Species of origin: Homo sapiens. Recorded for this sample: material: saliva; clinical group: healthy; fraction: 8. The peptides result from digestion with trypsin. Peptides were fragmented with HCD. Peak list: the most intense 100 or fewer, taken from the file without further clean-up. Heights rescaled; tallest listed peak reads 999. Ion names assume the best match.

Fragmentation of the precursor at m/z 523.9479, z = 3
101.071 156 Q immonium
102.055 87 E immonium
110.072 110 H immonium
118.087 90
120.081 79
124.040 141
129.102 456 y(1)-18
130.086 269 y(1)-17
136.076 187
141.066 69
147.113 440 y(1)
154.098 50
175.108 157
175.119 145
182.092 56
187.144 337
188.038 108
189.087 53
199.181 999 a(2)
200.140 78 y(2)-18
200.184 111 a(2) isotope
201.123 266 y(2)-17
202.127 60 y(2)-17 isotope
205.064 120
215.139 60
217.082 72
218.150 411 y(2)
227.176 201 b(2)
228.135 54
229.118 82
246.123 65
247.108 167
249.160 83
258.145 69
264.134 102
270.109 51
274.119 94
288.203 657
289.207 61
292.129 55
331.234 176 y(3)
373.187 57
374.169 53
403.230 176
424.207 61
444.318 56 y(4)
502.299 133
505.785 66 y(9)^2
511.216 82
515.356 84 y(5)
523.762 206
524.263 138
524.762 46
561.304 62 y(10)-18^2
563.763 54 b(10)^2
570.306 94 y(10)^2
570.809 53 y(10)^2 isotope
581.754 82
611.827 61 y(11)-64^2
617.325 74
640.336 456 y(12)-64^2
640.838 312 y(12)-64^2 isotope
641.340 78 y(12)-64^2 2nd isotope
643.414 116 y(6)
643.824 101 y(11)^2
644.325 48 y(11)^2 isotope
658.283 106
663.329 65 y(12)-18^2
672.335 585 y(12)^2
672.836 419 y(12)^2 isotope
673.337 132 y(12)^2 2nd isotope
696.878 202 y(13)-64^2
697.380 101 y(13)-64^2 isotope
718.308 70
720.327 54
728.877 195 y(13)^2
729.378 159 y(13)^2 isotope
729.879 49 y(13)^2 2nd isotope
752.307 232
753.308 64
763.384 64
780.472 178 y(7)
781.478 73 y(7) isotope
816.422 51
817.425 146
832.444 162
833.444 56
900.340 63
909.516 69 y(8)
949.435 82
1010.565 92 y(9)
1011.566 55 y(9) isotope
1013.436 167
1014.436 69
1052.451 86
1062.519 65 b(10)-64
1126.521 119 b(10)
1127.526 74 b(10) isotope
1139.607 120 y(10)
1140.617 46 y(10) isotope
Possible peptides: {"LLGM(+15.99)ETEHQALLAK": "confident"}
Calculated mass: 1568.8232 Da
Error: -0.9 ppm
Intensity explained: 59%
Precursor neutral mass: 1568.822 Da